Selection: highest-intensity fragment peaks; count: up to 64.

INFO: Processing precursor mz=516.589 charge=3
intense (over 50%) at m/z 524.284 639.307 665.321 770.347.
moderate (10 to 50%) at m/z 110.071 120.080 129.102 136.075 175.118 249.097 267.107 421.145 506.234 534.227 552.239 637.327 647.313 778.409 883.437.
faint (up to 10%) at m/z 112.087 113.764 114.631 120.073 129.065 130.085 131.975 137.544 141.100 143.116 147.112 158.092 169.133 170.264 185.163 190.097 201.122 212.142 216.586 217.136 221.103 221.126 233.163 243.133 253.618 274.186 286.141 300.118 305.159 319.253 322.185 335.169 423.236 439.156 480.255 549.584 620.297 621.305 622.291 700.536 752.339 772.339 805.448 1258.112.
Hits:
#1 EHN[Deamidated]GLLLMDTTFR	0.98
Modifications: deamidation on N3
Molecular formula: C67H106N18O22S
Explained intensity: 78%
Backbone bonds with an ion: 10 of 12
Protein match: pyruvate carboxylase (MEDL_25754, A0A8S3RTJ0)
Protein positions: 604-616
Protein's organism: Mytilus edulis
Measured neutral mass: 1546.745 Da
Order not fixed by the main ion series: E1-H2, N3-G4
Fragment matches:
110.071	immonium H
112.087	immonium R-NH3
120.080	immonium F
158.092	y1-NH3
175.118	y1
249.097	b2-H2O
267.107	b2
286.141	internal-N[Deamidated]GL
305.159	y2-NH3
322.185	y2
421.145	b4-H2O
423.236	y3
439.156	b4
524.284	y4
534.227	b5-H2O
552.239	b5
621.305	y5-H2O
622.291	y5-NH3
637.327	a6
639.307	y5
647.313	b6-H2O
665.321	b6
752.339	y6-H2O
770.347	y6
778.409	b7
883.437	y7

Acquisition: The sample derives from Mytilus edulis. Sample details: material: digestive gland mitochondria; extract: phosphoprotein enrichment; treatment: normoxic control. The digestion used trypsin. The instrument in this experiment was Q Exactive.